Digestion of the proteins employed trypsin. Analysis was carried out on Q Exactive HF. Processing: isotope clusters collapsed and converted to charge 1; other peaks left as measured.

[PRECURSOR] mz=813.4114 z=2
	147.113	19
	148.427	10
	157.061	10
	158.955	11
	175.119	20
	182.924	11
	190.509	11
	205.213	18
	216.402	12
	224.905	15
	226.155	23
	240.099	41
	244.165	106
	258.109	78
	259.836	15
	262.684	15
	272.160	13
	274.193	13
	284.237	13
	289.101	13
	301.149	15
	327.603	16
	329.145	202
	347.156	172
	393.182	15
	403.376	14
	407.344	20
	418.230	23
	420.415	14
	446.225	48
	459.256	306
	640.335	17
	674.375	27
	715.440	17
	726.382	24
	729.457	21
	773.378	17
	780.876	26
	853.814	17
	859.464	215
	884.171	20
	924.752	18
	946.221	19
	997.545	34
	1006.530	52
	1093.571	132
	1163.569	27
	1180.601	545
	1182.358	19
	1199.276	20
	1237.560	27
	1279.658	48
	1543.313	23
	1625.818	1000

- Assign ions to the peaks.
  147.113 (y1), 157.061 (b2-H2O), 226.155 (KP internal), 258.109 (b3-H2O), 272.160 (TAV internal), 329.145 (b4-H2O), 347.156 (b4), 418.230 (a5), 446.225 (b5), 459.256 (y5), 640.335 (y13++), 674.375 (y7), 726.382 (y15++), 859.464 (y9), 1006.530 (y10), 1093.571 (y11), 1163.569 (y12-NH3), 1180.601 (y12), 1279.658 (y13), 1625.818 (parent)

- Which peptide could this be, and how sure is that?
  #1 SSTAVSSFANSKPGSAK [0.99]